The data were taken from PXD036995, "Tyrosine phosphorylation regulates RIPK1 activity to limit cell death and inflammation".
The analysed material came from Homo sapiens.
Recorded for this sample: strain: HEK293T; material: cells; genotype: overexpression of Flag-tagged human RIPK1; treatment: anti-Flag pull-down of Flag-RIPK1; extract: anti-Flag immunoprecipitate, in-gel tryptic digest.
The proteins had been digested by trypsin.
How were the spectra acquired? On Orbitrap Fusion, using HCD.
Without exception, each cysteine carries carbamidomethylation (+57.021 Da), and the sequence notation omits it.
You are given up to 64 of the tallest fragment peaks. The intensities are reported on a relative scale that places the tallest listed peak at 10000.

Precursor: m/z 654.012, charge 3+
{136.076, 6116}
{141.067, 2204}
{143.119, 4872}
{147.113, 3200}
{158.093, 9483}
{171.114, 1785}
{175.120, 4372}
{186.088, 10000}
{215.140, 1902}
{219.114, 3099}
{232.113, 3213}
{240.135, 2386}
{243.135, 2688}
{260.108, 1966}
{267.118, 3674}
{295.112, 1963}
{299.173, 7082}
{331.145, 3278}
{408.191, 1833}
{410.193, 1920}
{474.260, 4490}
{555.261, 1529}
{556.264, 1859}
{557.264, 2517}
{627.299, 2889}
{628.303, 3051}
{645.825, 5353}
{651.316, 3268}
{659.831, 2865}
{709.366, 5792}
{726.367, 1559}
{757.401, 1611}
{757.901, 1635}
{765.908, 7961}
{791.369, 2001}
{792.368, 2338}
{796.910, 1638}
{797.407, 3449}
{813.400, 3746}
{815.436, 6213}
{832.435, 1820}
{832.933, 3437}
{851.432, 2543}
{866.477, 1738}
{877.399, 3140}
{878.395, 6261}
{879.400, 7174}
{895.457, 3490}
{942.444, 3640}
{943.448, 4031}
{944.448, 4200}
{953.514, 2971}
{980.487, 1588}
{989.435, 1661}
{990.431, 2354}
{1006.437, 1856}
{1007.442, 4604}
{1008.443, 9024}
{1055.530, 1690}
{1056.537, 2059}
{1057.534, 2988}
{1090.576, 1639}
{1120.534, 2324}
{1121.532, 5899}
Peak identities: 175.120 y1 | 866.477 y7 | 953.514 y8 | 1090.576 y9 | 659.831 y11^2 | 709.366 y12^2 | 765.908 y13^2 | 815.436 y14^2 | 895.457 y15^2 | 171.114 b2 | 331.145 b3 | 158.093 y1-NH3 | 651.316 y11-NH3^2 | 757.401 y13-NH3^2 | 143.119 a2 | 757.901 y13-NH3^2 M+1
Top candidate: GLCVIVNNHSFTSLKDR
Match probability: 0.99
Monoisotopic mass: 1958.9996 Da
Matched intensity: 28%
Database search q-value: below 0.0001
From protein: Caspase-10 (CASP10, Q92851)
Measured neutral mass: 1959.014 Da